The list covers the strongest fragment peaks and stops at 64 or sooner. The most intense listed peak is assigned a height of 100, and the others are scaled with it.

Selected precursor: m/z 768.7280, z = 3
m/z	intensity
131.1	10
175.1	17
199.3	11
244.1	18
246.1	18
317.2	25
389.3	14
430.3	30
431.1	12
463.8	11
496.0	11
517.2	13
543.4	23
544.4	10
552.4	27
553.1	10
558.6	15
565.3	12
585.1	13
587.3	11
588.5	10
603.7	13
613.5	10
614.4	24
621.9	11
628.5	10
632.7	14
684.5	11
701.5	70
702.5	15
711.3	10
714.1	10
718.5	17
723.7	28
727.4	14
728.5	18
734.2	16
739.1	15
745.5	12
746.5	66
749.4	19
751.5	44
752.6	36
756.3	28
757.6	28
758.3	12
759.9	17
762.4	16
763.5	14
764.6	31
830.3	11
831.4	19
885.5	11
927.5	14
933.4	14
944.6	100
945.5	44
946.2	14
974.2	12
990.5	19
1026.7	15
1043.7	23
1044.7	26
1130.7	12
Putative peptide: GTPGFSGADLMNLVNESALLAAR (confidence 0.99)
Mods: none
Formula: C99H162N28O33S
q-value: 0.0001
Protein match: ATP-dependent zinc metalloprotease FtsH (ftsH, A0A1S1P8X0)
Protein positions: 356-378
Residues whose order the peaks leave open: G1-D9, L10-L13, E16-S17
Matched peaks:
y9	944.6
y7 or y13^2	701.5
y9 iso1	945.5
y4	430.3
y3	317.2
y6	614.4
y10	1043.7
y5	543.4
y2	246.1
y1	175.1
y9-NH3	927.5
y4 iso1	431.1
y14^2	758.3
y8	830.3
y5 iso1	544.4
a2	131.1

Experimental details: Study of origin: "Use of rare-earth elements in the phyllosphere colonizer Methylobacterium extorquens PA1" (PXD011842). The sample material stems from Methylorubrum extorquens PA1. The study examines how rare-earth elements such as La3+ regulate methanol dehydrogenases and other proteins in the phyllosphere bacterium Methylobacterium extorquens PA1. Proteomes of bacteria recovered from Arabidopsis thaliana leaves (in planta) were compared with those of bacteria grown on plates, and La3+-regulated proteins were identified in defined media. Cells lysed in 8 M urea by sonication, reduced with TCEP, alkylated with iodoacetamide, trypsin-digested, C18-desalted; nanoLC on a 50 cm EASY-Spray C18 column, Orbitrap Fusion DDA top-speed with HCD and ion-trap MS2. Sample conditions: strain: PA1; material: bacterial cells; setting: in planta (Arabidopsis thaliana phyllosphere). Digest: trypsin. The mass spectrometer used was Orbitrap Fusion, with HCD as the fragmentation method. The fragment scans are low resolution (about ±0.5 m/z).